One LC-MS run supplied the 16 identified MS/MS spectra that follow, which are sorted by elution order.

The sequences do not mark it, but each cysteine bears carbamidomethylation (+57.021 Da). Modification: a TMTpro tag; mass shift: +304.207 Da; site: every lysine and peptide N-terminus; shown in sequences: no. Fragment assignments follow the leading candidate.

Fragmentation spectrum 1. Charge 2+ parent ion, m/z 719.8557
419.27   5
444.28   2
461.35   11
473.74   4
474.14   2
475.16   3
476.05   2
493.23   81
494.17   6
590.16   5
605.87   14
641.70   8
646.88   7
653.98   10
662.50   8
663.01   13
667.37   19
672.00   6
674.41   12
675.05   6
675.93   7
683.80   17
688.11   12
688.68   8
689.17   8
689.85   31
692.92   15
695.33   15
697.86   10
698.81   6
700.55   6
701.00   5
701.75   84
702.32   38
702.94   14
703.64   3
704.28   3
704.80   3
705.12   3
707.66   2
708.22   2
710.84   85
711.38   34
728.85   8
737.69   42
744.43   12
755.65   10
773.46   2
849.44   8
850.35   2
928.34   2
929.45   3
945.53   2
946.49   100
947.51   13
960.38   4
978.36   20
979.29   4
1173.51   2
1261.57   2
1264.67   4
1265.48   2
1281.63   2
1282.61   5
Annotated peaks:
493.23: y4
695.33: y6 +SD
978.36: y9 +PGE
461.35: b1 +R
744.43: b4 +PGE
946.49: b6 +SD
1264.67: b9 +GTC
419.27: y3-17
475.16: y4-18
590.16: y5-18
960.38: y9-18
929.45: b6-17
710.84: p-18^2
494.17: y4 M+1
947.51: b6 M+1
979.29: y9 M+1
1265.48: b9 M+1
Proposed sequence: RPGESDGTCR (confidence 90%)
Bond coverage: 4 of 9 | Measured neutral mass: 1437.697 Da | Order not shown by the fragments: P2-E4, S5-D6, G7-C9

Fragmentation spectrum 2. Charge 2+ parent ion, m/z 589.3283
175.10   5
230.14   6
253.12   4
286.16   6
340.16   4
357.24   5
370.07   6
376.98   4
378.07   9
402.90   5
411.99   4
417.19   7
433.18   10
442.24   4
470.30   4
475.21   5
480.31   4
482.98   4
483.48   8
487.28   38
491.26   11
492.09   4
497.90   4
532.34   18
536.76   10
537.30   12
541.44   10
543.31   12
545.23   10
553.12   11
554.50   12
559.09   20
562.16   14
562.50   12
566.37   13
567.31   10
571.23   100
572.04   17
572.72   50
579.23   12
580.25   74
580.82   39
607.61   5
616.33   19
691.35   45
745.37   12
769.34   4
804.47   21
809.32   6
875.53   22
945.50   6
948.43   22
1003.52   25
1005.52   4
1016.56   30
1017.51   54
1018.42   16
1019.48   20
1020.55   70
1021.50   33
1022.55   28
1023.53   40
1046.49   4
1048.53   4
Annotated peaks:
175.10: y1 +R
487.28: y4 +LAQ
616.33: y5 +E
745.37: y6 +E
433.18: b1 +Q
562.16: b2 +E
691.35: b3 +E
804.47: b4 +L
875.53: b5 +A
1003.52: b6 +Q
286.16: y2-17
357.24: y3-17
470.30: y4-17
545.23: b2-17
580.25: p-18^2
Proposed sequence: QEELAQR (confidence 99%)
Bond coverage: 6 of 6 | Measured neutral mass: 1176.642 Da | Order not shown by the fragments: none

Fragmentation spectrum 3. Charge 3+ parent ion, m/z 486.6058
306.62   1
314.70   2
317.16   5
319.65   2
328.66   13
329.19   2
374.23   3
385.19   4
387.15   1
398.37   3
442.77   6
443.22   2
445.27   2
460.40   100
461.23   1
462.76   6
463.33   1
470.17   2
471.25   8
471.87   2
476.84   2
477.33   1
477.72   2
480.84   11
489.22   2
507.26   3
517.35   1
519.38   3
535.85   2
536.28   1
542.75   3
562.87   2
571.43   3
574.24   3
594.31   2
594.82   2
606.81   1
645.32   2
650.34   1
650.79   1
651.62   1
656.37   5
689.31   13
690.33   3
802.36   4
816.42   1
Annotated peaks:
317.16: y3 +AAR
374.23: y4 +G
574.24: y6 +EA
689.31: y7 +D
802.36: y8 +I
519.38: b2 +LT
656.37: b3 +H
328.66: b3^2
385.19: b4^2 +I
442.77: b5^2 +D
507.26: b6^2 +E
542.75: b7^2 +A
571.43: b8^2 +G
480.84: p-18^3
690.33: y7 M+1
Proposed sequence: LTHIDEAGAAR (confidence 99%)
Bond coverage: 7 of 10 | Measured neutral mass: 1456.796 Da | Order not shown by the fragments: L1-T2, A9-R11

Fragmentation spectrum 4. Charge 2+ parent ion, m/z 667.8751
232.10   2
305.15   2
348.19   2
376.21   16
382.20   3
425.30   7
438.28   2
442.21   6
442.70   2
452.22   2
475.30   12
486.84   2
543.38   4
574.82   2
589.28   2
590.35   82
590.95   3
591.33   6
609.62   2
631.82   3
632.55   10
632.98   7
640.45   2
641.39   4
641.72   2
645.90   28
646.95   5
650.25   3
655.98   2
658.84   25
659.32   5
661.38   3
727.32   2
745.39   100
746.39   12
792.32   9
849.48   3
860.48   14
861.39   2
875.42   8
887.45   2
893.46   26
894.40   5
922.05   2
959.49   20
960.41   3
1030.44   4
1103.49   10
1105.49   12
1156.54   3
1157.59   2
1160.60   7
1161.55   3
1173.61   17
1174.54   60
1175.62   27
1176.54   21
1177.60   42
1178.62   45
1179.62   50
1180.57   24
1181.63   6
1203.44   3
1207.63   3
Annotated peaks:
232.10: y2 +GR
442.21: y4 +PI
543.38: y5 +T
745.39: y7 +AM
860.48: y8 +D
959.49: y9 +V
376.21: b1 +A
475.30: b2 +V
590.35: b3 +D
661.38: b4 +A
792.32: b5 +M
893.46: b6 +T
1103.49: b8 +PI
1160.60: b9 +G
425.30: y4-17
727.32: y7-18
875.42: b6-18
348.19: a1
658.84: p-18^2
746.39: y7 M+1
861.39: y8 M+1
894.40: b6 M+1
960.41: y9 M+1
1161.55: b9 M+1
Proposed sequence: AVDAMTPIGR (confidence 99%)
Bond coverage: 8 of 9 | Measured neutral mass: 1333.736 Da | Order not shown by the fragments: P7-I8

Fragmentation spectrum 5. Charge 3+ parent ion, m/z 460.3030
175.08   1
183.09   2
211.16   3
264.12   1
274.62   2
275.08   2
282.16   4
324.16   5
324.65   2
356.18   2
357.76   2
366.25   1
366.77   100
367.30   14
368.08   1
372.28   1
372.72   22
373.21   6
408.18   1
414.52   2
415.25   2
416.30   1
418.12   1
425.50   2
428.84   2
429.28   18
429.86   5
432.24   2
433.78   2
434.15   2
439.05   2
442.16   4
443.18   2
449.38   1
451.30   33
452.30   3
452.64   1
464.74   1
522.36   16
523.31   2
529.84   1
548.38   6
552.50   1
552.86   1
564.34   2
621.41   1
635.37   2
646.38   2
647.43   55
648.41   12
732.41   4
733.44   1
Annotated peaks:
451.30: y1 +K
522.36: y2 +A
732.41: y4 +PL
366.77: y4^2
548.38: b3 +ATA
647.43: b4 +V
324.16: b4^2
372.72: b5^2 +P
429.28: b6^2 +L
452.30: y1 M+1
523.31: y2 M+1
648.41: b4 M+1
733.44: y4 M+1
Proposed sequence: ATAVPLAK (confidence 99%)
Bond coverage: 5 of 7 | Measured neutral mass: 1377.887 Da | Order not shown by the fragments: A1-A3

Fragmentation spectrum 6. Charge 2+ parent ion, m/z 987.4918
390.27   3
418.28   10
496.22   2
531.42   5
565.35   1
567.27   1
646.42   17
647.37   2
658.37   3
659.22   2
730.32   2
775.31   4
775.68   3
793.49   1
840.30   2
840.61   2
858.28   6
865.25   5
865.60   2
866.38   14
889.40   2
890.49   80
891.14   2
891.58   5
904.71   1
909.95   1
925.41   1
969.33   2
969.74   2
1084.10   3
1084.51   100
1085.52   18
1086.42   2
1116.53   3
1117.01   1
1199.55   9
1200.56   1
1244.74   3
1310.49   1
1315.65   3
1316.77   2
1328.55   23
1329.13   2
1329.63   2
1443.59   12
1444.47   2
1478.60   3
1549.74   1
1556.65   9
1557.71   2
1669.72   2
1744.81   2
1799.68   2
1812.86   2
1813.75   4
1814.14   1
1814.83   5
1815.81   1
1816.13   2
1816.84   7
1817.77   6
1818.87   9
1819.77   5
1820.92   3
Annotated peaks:
496.22: y4
730.32: y6 +AY
858.28: y7 +Q
1084.51: y9 +PE
1199.55: y10 +D
1328.55: y11 +E
1443.59: y12 +D
1556.65: y13 +I
418.28: b1 +L
531.42: b2 +I
646.42: b3 +D
775.31: b4 +E
890.49: b5 +D
1116.53: b7 +PE
1244.74: b8 +Q
1315.65: b9 +A
1478.60: b10 +Y
1549.74: b11 +A
969.33: y8-18
390.27: a1
647.37: b3 M+1
1085.52: y9 M+1
1200.56: y10 M+1
1316.77: b9 M+1
1444.47: y12 M+1
1557.71: y13 M+1
Proposed sequence: LIDEDPEQAYAYSR (confidence 99%)
Bond coverage: 10 of 13 | Measured neutral mass: 1972.969 Da | Order not shown by the fragments: P6-E7, Y12-R14

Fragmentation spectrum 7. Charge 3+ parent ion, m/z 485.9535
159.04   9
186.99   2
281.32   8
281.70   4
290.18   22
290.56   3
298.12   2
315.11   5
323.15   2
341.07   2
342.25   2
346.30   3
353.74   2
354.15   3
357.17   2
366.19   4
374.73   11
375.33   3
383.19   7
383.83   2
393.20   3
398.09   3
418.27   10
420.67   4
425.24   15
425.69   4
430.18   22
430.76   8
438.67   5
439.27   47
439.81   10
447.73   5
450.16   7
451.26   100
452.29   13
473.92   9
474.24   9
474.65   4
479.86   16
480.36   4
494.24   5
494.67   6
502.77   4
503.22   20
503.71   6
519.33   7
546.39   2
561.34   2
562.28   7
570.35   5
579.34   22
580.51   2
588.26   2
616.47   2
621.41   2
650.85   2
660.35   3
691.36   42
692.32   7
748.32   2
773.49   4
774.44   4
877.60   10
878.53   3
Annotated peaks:
451.26: y1 +K
579.34: y2 +Q
290.18: y2^2
383.19: y3^2 +W
418.27: b1 +L
519.33: b2 +T
691.36: b4 +GD
346.30: b4^2
439.27: b5^2 +W
503.22: b6^2 +Q
561.34: y2-18
562.28: y2-17
430.18: b5-18^2
479.86: p-18^3
159.04: imm(W)
452.29: y1 M+1
580.51: y2 M+1
692.32: b4 M+1
Proposed sequence: LTGDWQK (confidence 99%)
Bond coverage: 5 of 6 | Measured neutral mass: 1454.839 Da | Order not shown by the fragments: G3-D4

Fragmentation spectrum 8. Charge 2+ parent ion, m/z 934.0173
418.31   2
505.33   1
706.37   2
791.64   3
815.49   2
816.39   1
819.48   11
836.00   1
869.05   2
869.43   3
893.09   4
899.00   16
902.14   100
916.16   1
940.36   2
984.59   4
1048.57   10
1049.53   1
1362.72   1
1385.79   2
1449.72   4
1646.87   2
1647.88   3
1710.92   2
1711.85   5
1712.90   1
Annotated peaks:
1048.57: y10
1362.72: y14
1449.72: y15 +S
418.31: b1 +L
706.37: b5
819.48: b6 +I
791.64: a6
1049.53: y10 M+1
Proposed sequence: LSGSGIPAGTSLM[Oxidation]VTR (confidence 90%)
Bond coverage: 4 of 15 | Measured neutral mass: 1866.020 Da | Order not shown by the fragments: G3-G5, P7-R16

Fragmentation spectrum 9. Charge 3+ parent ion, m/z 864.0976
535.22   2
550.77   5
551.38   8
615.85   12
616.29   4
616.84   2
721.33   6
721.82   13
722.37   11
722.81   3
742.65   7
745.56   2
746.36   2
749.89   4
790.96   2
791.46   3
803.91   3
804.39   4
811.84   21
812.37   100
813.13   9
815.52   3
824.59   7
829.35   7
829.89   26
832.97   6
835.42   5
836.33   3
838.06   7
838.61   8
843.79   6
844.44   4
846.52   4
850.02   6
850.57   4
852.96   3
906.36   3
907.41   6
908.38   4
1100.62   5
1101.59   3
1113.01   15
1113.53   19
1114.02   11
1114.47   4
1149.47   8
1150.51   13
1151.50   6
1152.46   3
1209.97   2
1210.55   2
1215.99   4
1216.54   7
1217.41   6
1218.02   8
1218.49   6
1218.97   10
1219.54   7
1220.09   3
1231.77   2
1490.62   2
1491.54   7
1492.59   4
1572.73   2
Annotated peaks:
535.22: y4
835.42: y7 +GGW
906.36: y8 +A
1149.47: y10 +GW
1490.62: y13 +PED
1100.62: b8
721.82: b11^2 +PED
749.89: b12^2 +G
1113.01: b18-17^2 or b18-18^2
836.33: y7 M+1
1101.59: b8 M+1
Proposed sequence: ARPAAVTEPEDGWAGGWWSSR (confidence 90%)
Bond coverage: 6 of 20 | Measured neutral mass: 2589.271 Da | Order not shown by the fragments: A1-E8, P9-D11, G15-W17, W18-R21

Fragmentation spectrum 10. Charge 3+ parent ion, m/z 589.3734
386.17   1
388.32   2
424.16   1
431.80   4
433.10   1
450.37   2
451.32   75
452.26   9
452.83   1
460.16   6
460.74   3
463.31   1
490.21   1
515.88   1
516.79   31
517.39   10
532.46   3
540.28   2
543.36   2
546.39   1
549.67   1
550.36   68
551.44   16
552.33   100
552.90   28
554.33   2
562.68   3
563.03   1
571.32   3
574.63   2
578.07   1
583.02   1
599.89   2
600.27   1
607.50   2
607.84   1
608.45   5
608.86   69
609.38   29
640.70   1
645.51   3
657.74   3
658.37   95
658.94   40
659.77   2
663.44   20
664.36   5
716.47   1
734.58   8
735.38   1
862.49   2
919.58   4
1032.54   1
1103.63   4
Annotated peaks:
451.32: y1 +K
550.36: y2 +V
663.44: y3 +I
734.58: y4 +A
862.49: b7
431.80: b7^2
919.58: b8 +G
460.74: b8^2
516.79: b9^2 +L
1103.63: b10 +A
552.33: b10^2
608.86: b11^2 +I
658.37: b12^2 +V
532.46: y2-18
543.36: b10-18^2
599.89: b11-18^2
452.26: y1 M+1
551.44: y2 M+1
735.38: y4 M+1
Proposed sequence: ATGGTGLGLAIVK (confidence 99%)
Bond coverage: 6 of 12 | Measured neutral mass: 1765.098 Da | Order not shown by the fragments: A1-L7

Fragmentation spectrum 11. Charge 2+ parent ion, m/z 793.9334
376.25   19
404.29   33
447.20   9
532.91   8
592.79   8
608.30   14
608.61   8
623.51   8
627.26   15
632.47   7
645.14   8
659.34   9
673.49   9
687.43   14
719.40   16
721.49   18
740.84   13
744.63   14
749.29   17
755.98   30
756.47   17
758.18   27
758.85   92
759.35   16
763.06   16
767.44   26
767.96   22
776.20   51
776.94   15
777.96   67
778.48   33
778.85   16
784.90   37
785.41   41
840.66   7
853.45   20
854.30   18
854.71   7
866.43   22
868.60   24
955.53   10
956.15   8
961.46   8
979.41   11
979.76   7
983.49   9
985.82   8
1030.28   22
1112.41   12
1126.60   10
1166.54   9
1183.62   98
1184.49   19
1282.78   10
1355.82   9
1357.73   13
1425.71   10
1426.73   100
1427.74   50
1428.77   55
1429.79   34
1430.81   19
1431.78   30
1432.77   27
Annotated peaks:
447.20: y4
632.47: y6 +GQ
719.40: y7 +S
866.43: y8 +F
979.41: y9 +L
1126.60: y10 +F
1183.62: y11 +G
592.79: y11^2
404.29: b1 +V
608.30: b3 +GF
721.49: b4 +L
868.60: b5 +F
955.53: b6 +S
961.46: y9-18
1166.54: y11-17
376.25: a1
840.66: a5
785.41: p-18^2
1184.49: y11 M+1
Proposed sequence: VGFLFSGQGSQR (confidence 99%)
Bond coverage: 7 of 11 | Measured neutral mass: 1585.852 Da | Order not shown by the fragments: G7-Q8, G9-R12

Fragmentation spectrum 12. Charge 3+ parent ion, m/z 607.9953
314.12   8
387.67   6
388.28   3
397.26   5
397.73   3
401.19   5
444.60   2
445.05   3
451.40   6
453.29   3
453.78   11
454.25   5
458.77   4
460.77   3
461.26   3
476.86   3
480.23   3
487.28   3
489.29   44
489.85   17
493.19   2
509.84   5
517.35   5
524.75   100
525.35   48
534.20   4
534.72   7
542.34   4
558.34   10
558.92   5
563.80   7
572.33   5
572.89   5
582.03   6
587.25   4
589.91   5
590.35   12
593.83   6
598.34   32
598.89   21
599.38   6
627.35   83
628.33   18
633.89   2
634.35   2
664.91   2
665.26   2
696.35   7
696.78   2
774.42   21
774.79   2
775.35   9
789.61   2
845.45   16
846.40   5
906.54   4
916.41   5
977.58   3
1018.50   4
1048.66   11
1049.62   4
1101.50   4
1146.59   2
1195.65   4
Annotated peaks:
401.19: y3 +PER
627.35: y5 +PE
314.12: y5^2
774.42: y6 +F
845.45: y7 +A
916.41: y8 +A
458.77: y8^2
563.80: y10^2 +PL
696.35: b3 +VYE
906.54: b5 +PL
453.78: b5^2
977.58: b6 +A
489.29: b6^2
1048.66: b7 +A
524.75: b7^2
1195.65: b8 +F
598.34: b8^2
846.40: y7 M+1
1049.62: b7 M+1
Proposed sequence: VYEPLAAFPEPER (confidence 99%)
Bond coverage: 6 of 12 | Measured neutral mass: 1820.964 Da | Order not shown by the fragments: V1-E3, P4-L5, P9-E10, P11-R13

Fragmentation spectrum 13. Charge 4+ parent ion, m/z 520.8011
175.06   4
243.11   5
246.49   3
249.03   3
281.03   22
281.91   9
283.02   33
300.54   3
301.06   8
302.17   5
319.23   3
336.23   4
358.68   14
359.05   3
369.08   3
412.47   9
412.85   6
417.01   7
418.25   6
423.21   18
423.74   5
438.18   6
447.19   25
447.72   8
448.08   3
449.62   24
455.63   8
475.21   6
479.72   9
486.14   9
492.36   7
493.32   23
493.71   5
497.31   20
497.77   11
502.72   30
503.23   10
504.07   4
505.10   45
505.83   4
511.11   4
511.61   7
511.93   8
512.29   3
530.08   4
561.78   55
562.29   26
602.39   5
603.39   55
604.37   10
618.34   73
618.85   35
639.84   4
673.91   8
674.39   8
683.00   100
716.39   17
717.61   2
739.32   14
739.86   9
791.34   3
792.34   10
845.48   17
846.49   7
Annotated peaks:
175.06: y1 +R
447.72: y7^2
497.31: y8^2 +V
561.78: y9^2 +E
618.34: y10^2 +I
683.00: y11^2 +E
739.32: y12^2 +I
493.32: y12^3
475.21: b2 +LG
603.39: b3 +Q
716.39: b4 +I
845.48: b5 +E
604.37: b3 M+1
846.49: b5 M+1
Proposed sequence: LGQIEIEVESHLRPR (confidence 99%)
Bond coverage: 8 of 14 | Measured neutral mass: 2079.175 Da | Order not shown by the fragments: L1-G2, E9-P14

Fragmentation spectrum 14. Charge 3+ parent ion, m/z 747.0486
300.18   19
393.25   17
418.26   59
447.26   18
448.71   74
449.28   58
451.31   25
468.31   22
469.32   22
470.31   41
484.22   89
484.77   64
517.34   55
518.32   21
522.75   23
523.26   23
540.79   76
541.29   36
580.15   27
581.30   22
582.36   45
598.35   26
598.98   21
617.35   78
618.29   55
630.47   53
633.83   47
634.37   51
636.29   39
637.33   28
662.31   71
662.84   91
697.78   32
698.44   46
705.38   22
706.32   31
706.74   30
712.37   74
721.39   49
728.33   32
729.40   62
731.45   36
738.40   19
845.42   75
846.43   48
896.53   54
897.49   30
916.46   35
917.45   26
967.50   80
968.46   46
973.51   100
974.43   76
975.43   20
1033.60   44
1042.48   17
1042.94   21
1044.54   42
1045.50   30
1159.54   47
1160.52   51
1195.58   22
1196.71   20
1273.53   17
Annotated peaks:
470.31: y4
617.35: y5 +F
845.42: y7 +VE
916.46: y8 +A
973.51: y9 +G
1044.54: y10 +A
522.75: y10^2
1159.54: y11 +D
580.15: y11^2
636.29: b3 +DDT
896.53: b5 +LF
967.50: b6 +A
1195.58: b8 +LD
598.35: b8^2
633.83: b9^2 +A
662.31: b10^2 +G
697.78: b11^2 +A
731.45: b4-18
738.40: b12-18^2
448.71: y13^3 or b5^2
846.43: y7 M+1
897.49: b5 M+1
968.46: b6 M+1
974.43: y9 M+1
1045.50: y10 M+1
1196.71: b8 M+1
Proposed sequence: DDTLFALDAGAVEFGTHR (confidence 99%)
Bond coverage: 10 of 17 | Measured neutral mass: 2238.124 Da | Order not shown by the fragments: D1-T3, L4-F5, V12-E13, G15-R18

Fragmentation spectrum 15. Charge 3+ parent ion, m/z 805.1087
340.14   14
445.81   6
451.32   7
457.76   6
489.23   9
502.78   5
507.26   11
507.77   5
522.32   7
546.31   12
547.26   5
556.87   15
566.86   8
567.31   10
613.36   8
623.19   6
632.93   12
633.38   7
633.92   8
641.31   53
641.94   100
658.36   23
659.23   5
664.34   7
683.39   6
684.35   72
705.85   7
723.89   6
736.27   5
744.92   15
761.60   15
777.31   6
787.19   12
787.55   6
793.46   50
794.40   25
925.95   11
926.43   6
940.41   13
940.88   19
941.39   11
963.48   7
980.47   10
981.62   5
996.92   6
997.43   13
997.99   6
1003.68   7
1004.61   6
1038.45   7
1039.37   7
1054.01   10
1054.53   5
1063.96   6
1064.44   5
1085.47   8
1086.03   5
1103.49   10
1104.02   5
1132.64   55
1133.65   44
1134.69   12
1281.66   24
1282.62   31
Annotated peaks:
489.23: y4
546.31: y5 +G
980.47: y9
1281.66: y12 +PGF
641.31: y12^2
705.85: y13^2 +E
664.34: b3 +FVI
793.46: b4 +E
1003.68: b6 +PL
1132.64: b7 +E
566.86: b7^2
547.26: y5 M+1
794.40: b4 M+1
1133.65: b7 M+1
Proposed sequence: FVIEPLEPGFGYTLGNSLR (confidence 99%)
Bond coverage: 7 of 18 | Measured neutral mass: 2412.304 Da | Order not shown by the fragments: F1-I3, P5-L6, P8-F10, G11-L14, N16-R19

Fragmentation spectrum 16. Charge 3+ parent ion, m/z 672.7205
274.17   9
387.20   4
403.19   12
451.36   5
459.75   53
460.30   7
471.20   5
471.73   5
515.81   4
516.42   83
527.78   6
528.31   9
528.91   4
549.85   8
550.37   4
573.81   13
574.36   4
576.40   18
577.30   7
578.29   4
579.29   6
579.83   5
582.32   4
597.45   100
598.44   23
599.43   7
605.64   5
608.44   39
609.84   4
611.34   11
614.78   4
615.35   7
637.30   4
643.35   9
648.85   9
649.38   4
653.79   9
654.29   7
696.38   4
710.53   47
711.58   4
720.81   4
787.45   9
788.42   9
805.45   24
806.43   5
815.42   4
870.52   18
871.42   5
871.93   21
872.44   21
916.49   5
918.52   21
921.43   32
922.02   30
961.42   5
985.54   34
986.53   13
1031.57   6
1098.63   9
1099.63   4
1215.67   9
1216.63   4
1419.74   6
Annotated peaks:
274.17: y2 +VR
387.20: y3 +L
597.45: y5 +PL
710.53: y6 +I
870.52: y7 +C
985.54: y8 +D
1098.63: y9 +L
549.85: y9^2
720.81: y12^2 +NDL
576.40: b3 +ATV
805.45: b5 +ND
403.19: b5^2
918.52: b6 +L
459.75: b6^2
1031.57: b7 +L
516.42: b7^2
573.81: b8^2 +D
653.79: b9^2 +C
1419.74: b10 +I
815.42: b12^2 +PL
872.44: b13^2 +L
921.43: b14^2 +V
787.45: b5-18
788.42: b5-17
577.30: b3 M+1
598.44: y5 M+1
711.58: y6 M+1
871.42: y7 M+1
986.53: y8 M+1
1099.63: y9 M+1
Proposed sequence: ATVNDLLDCIPLLVR (confidence 99%)
Bond coverage: 10 of 14 | Measured neutral mass: 2015.140 Da | Order not shown by the fragments: A1-V3, N4-D5, P11-L12

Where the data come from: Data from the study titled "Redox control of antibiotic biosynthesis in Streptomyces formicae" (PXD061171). In terms of species, the sample is from Streptomyces formicae. The sample: material: whole-cell biomass; medium: SFM agar; time: 5 days growth. The peptides come from proteins digested with trypsin. Measured on Orbitrap Eclipse (CID). Fragment masses are of low resolution, good to about 0.5 m/z.